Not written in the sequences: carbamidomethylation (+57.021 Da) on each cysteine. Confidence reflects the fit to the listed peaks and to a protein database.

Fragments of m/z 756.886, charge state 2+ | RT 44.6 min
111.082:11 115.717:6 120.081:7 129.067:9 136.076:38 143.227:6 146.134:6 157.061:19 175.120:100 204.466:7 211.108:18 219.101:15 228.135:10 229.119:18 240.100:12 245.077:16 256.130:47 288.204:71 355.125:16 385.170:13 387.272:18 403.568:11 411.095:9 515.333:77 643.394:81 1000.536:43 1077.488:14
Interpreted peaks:
y1+ 175.12
y2+ 288.20
y3+ 387.27
y4+ 515.33
y5+ 643.39
y8+ 1000.54
b1+ 157.06
b2+ 256.13
b3+ 385.17
a1+ 129.07
a2+ 228.14
internal VE-H2O 211.11
internal VE 229.12
internal DE 245.08
Ranking:
  (+42.01)-NVEQDELQQVIR [high, 99%]
Modified residues: acetylation on the N-terminus
Monoisotopic mass: 1511.7580 Da
Intensity explained: 77%
Organism: Homo sapiens
Order not shown by the fragments: D5-L7

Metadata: The analysed material came from Homo sapiens. Enzyme used for proteolysis: trypsin. Precursors were fragmented using HCD.